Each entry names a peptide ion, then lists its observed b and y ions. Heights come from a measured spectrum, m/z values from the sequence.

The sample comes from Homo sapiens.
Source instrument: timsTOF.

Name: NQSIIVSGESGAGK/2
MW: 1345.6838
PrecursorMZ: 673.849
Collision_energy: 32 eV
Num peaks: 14
330.141 205 b3
419.225 279 y5
443.225 385 b4
556.309 43 b5
605.289 299 y7
655.377 287 b6
692.321 374 y8
742.409 205 b7
791.389 216 y9
799.431 232 b8
904.473 999 y10
928.473 366 b9
1017.557 197 y11
1104.589 287 y12

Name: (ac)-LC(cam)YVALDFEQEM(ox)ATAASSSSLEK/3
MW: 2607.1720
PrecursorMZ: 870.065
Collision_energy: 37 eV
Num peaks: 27
316.133 513 b2
389.239 321 y3
476.271 388 y4
479.196 652 b3
578.264 642 b4
599.785 487 y12^2+
649.301 658 b5
650.336 393 y6
664.306 673 y13^2+
728.335 393 y14^2+
737.368 637 y7
762.385 57 b6
808.405 999 y8
877.412 347 b7
879.442 197 y9
923.904 502 y17^2+
980.446 543 y18^2+
980.490 569 y10
1015.965 342 y19^2+
1024.481 450 b8
1051.527 513 y11
1153.523 248 b9
1198.562 269 y12
1281.582 248 b10
1327.605 228 y13
1455.663 228 y14
1584.706 342 y15

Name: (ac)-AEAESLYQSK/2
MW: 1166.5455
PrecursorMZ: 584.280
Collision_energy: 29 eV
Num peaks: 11
243.098 819 b2
314.135 504 b3
362.203 726 y3
525.267 948 y4
530.209 709 b5
638.351 512 y5
643.293 563 b6
725.383 683 y6
854.425 444 y7
925.463 999 y8
1054.505 427 y9

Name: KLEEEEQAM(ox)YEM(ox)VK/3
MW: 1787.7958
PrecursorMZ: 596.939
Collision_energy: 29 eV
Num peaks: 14
416.683 999 y6^2+
452.201 887 y7^2+
479.230 947 b8^2+
500.271 783 b4
522.259 477 y4
629.314 544 b5
685.323 477 y5
758.357 373 b6
832.358 485 y6
886.415 388 b7
903.395 380 y7
957.452 820 b8
1104.488 418 b9
1547.624 291 y12

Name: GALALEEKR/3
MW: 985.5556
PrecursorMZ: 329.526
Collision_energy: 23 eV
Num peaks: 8
303.214 448 y2
373.214 494 y6^2+
429.756 379 y7^2+
432.257 341 y3
561.299 999 y4
674.383 475 y5
684.356 310 b7
745.420 444 y6